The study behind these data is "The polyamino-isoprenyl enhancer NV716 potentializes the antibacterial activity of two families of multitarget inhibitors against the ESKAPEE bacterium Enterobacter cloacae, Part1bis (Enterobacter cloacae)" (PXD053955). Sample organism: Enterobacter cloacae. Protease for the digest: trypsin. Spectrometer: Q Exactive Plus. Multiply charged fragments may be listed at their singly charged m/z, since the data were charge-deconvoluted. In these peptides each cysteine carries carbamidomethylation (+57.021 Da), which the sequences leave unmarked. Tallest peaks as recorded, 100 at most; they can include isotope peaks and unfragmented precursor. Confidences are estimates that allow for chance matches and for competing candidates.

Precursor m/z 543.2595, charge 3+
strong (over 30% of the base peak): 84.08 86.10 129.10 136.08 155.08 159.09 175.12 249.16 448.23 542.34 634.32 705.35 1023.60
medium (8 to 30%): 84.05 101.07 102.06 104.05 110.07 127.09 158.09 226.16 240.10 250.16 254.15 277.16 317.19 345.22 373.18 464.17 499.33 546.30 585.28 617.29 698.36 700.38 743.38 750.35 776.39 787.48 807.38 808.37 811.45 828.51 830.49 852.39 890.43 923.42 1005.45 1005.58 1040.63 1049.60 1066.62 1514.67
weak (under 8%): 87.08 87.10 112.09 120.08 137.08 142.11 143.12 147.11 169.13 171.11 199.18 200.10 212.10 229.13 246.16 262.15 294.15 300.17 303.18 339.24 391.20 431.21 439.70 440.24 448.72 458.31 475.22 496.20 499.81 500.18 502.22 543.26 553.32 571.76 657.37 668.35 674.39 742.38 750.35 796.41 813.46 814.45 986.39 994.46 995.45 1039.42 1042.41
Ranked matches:
1. LKEDHDNAAWMAAR	99%
Modifications: none
Theoretical neutral mass: 1626.7573 Da
Precursor error: -0.4 ppm
Intensity explained: 40%
Taxon: Enterobacter cloacae
Neutral mass: 1626.757 Da
Order not shown by the fragments: K2-D4
Fragment ions: 86.10 = L/I immonium | 634.32 = y5 | 448.23 = y4 | 175.12 = y1 | 159.09 = W immonium | 705.35 = y6 | 84.08 = K-NH3 immonium | 110.07 = H immonium | 317.19 = y3 | 617.29 = y5-NH3 | 84.05 = E-H2O immonium | 852.39 = b7 | 890.43 = y8 | 102.06 = E immonium | 776.39 = y7 | 104.05 = M immonium | 1005.45 = y9 | 923.42 = b8 | 158.09 = y1-NH3 | 1514.67 = y13 | 112.09 = R-NH3 immonium | 994.46 = b9 | 431.21 = y4-NH3 | 543.26 = prec(3+) | 87.10 = L/I immonium isotope | 571.76 = y10(2+) | 246.16 = y2 | 229.13 = y2-NH3 | 300.17 = y3-NH3